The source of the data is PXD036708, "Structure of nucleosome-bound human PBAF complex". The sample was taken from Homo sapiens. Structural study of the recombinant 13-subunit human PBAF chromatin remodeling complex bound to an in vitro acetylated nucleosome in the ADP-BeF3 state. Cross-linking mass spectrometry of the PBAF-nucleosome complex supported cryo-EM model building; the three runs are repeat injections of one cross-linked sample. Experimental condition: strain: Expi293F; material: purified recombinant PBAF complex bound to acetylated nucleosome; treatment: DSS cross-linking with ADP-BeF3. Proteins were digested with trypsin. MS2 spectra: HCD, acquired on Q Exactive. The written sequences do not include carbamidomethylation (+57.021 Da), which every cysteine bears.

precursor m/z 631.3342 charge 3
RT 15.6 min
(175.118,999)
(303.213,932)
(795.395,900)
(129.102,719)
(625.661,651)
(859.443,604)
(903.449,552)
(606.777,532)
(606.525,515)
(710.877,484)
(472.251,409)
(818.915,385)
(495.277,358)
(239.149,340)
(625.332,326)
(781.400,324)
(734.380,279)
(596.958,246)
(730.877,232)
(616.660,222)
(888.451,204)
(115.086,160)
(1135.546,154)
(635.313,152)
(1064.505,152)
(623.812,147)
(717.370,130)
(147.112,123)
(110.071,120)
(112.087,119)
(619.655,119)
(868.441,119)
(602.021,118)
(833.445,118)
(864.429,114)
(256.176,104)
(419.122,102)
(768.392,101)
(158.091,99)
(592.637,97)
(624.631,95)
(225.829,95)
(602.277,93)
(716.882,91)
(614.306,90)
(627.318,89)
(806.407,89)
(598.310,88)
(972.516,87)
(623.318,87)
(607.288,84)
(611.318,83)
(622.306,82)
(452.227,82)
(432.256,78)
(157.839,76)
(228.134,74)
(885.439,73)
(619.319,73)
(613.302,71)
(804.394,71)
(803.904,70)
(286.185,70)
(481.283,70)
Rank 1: VRTDYVVRPSTGEEKR
P(correct): 0.99
Mods: none
Share of listed intensity explained: 61%
Backbone bonds with an ion: 11 of 15
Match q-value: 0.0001
From protein: Nuclear factor related to kappa-B-binding protein (NFRKB, Q6P4R8)
Position in protein: 504-519
Measured neutral mass: 1890.981 Da
Assignments: 175.118 -> y1+ | 303.213 -> y2+ | 432.256 -> y3+ | 903.449 -> y8+ | 452.227 -> y8++ | 710.877 -> y12++ | 768.392 -> y13++ | 818.915 -> y14++ | 598.310 -> y15+++ | 256.176 -> b2+ | 472.251 -> b4+ | 635.313 -> b5+ | 734.380 -> b6+ | 833.445 -> b7+ | 495.277 -> b8++ | 730.877 -> b13++ | 795.395 -> b14++ | 859.443 -> b15++ | 158.091 -> y1-NH3+ | 286.185 -> y2-NH3+ | 885.439 -> y8-H2O+ | 888.451 -> y15-NH3++ | 239.149 -> b2-NH3+ | 972.516 -> b8-NH3+ | 625.332 -> prec-H2O+++ | 625.661 -> prec-NH3+++ | 112.087 -> Imm-R-NH3